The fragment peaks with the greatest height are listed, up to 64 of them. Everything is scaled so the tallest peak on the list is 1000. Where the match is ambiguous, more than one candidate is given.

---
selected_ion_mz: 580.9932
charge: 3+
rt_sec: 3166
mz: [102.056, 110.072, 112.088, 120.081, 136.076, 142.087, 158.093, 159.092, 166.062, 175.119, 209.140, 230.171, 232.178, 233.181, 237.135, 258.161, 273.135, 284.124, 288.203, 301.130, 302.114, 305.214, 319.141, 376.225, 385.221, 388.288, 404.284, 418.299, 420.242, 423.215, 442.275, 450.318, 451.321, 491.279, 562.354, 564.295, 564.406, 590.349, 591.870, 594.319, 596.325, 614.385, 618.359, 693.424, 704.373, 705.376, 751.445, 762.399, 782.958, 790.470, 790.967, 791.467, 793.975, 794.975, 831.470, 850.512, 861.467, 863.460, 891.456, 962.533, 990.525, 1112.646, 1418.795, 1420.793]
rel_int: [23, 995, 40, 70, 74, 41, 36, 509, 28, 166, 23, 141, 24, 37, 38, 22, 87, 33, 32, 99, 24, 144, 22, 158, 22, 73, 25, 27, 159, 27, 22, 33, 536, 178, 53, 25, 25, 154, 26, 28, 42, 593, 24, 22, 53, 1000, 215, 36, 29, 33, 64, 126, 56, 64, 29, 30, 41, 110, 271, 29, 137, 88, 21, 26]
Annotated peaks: 451.321 = y1, 614.385 = y2, 751.445 = y3, 376.225 = y3^2+, 850.512 = y4, 420.242 = b1, 491.279 = b2, 590.349 = b3, 705.376 = b4, 891.456 = b5, 990.525 = b6, 564.295 = b7^2+, 562.354 = a3, 863.460 = a5, 962.533 = a6, 209.140 = VH-CO internal, 237.135 = VH internal, 273.135 = HY-CO internal, 301.130 = HY internal, 302.114 = DW internal, 423.215 = WVH internal, 110.072 = imm H, 136.076 = imm Y, 159.092 = imm W, 305.214 = tag ion
Top candidate: (+304.21)-DAVDWVHYK(+304.21)
Estimated confidence: 0.99
Other candidates: none in contention
Calculated monoisotopic mass: 1739.9492 Da
Precursor neutral mass: 1739.958 Da
Order not fixed by the main ion series: none

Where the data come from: Derived from Mus musculus. Conditions of this sample: material: heart tissue; fraction: 40. Protease: trypsin. Acquisition: HCD on Q Exactive HF.